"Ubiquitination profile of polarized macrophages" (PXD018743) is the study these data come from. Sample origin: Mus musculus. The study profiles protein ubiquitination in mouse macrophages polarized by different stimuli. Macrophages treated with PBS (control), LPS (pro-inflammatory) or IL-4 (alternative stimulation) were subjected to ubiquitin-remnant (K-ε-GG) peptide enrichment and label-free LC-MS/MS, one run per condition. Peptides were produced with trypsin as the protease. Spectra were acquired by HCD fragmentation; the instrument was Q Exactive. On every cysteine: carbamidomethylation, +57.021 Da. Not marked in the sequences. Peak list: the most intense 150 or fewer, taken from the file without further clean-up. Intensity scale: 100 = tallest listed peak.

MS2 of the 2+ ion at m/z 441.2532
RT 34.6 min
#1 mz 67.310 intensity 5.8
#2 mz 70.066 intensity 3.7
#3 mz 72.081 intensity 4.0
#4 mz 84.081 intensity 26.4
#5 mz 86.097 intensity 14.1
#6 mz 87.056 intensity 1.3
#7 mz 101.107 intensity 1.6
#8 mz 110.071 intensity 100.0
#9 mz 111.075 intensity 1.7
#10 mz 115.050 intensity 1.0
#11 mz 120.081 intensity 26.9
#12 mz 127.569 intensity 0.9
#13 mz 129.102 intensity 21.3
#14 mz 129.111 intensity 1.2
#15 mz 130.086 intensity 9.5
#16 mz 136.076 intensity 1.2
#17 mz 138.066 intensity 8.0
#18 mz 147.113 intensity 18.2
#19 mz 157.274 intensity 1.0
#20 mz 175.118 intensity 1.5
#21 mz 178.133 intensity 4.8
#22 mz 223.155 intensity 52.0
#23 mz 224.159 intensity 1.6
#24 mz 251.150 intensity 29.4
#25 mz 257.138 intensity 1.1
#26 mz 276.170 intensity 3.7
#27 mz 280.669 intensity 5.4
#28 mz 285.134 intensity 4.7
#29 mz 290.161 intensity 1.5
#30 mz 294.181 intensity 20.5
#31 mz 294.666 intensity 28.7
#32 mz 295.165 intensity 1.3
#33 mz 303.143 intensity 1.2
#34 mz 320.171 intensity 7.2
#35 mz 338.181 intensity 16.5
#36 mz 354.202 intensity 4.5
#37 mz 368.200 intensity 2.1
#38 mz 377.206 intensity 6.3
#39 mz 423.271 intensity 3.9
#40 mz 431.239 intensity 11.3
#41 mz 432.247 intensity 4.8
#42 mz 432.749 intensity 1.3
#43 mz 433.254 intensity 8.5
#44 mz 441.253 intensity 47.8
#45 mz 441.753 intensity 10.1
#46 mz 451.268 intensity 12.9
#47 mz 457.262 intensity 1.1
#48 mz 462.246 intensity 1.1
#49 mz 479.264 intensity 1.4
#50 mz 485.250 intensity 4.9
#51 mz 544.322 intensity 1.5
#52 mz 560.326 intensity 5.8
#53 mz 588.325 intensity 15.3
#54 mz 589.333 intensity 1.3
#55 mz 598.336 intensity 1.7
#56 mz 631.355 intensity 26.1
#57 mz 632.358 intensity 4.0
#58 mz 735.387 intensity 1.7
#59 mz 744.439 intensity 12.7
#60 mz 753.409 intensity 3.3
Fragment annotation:
147.113: y1 +K
294.181: y2 +F
431.239: y3 +H
544.322: y4 +I
631.355: y5 +S
744.439: y6 +I
251.150: b2 +HI
338.181: b3 +S
451.268: b4 +I
588.325: b5 +H
294.666: b5^2
735.387: b6 +F
368.200: b6^2
129.102: y1-H2O
130.086: y1-NH3
276.170: y2-H2O
320.171: b3-H2O
433.254: b4-H2O
223.155: a2
423.271: a4
560.326: a5
441.253: precursor^2
257.138: int. HF-CO
285.134: int. HF
485.250: int. SIHF
84.081: imm. K-NH3
86.097: imm. L/I
101.107: imm. K
110.071: imm. H
120.081: imm. F
111.075: imm. H 13C
224.159: a2 13C
295.165: b5^2 13C
441.753: precursor^2 13C
589.333: b5 13C
632.358: y5 13C
Best hit: HISIHFK (prob. 0.99)
Modified residues: none | Monoisotopic mass: 880.4919 Da | Mass error: -0.1 ppm | Matched intensity: 89% | Cleavages seen: 6 of 6 | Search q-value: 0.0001 | Protein's organism: Mus musculus